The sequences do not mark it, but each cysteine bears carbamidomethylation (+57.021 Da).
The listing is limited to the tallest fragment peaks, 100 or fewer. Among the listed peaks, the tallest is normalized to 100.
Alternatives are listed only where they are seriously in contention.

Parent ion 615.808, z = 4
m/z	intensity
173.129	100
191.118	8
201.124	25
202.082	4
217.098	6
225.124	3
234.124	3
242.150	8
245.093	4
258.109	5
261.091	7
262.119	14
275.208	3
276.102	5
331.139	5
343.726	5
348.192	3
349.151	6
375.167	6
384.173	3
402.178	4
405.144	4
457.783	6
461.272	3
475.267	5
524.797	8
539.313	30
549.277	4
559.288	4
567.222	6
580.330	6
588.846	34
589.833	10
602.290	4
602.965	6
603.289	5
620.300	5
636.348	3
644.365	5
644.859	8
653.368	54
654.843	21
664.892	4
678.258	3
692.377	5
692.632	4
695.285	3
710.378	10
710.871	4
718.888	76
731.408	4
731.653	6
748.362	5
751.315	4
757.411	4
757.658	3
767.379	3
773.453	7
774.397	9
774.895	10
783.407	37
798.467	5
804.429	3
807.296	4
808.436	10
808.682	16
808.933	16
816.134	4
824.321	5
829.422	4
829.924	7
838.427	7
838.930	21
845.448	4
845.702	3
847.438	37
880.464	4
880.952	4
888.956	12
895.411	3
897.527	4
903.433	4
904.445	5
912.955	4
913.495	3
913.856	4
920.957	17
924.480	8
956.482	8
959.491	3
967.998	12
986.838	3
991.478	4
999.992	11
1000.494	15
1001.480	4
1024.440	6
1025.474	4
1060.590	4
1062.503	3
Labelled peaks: 173.129 = a(2), 201.124 = b(2), 202.082 = internal NS, 234.124 = internal FN-CO, 258.109 = internal QE, 261.091 = internal EM, 262.119 = internal FN, 276.102 = internal M(ox)Q, 331.139 = internal FNS-H2O, 343.726 = y(5)++, 348.192 = b(3), 349.151 = internal FNS, 405.144 = internal M(ox)QE, 457.783 = y(7)++, 539.313 = y(8)++, 580.330 = y(9)-NH3++, 588.846 = y(9)++, 602.290 = b(6)-H2O, 620.300 = b(6), 644.365 = y(10)-H2O++, 644.859 = y(10)-NH3++, 653.368 = y(10)++, 710.378 = y(11)-NH3++, 718.888 = y(11)++, 774.397 = y(12)-H2O++, 774.895 = y(12)-NH3++, 783.407 = y(12)++, 798.467 = y(6)-NH3, 838.427 = y(13)-H2O++, 838.930 = y(13)-NH3++, 847.438 = y(13)++, 888.956 = y(14)-CH4SO++, 897.527 = y(7)-NH3, 920.957 = y(14)++, 924.480 = y(15)-CH4SO++, 956.482 = y(15)++, 967.998 = y(16)-CH4SO++, 991.478 = y(16)-NH3++, 999.992 = y(16)++, 1000.494 = y(16)++ 13C, 1024.440 = b(9), 1060.590 = y(8)-NH3
Interpretation: SIFNSAM(ox)QEMEVYVENIRRK [0.99]
Formula: C105H170N30O34S2; Calculated monoisotopic mass: 2459.1937 Da; Share of listed intensity explained: 68%; Source protein: MYND-type zinc finger-containing chromatin reader ZMYND8 (ZMYND8, Q9ULU4); Protein positions: 337-356; Protein's organism: Homo sapiens; Precursor neutral mass: 2459.203 Da; Residues the ladder does not order: S1-I2, V14-E15, N16-K20

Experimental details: The sample was obtained from Homo sapiens. Recorded for this sample: strain: U2OS; treatment: untreated; time: 0 h; extract: His10-SUMO-2 conjugate purification (denaturing). For digestion, trypsin was used. Fragmentation = HCD.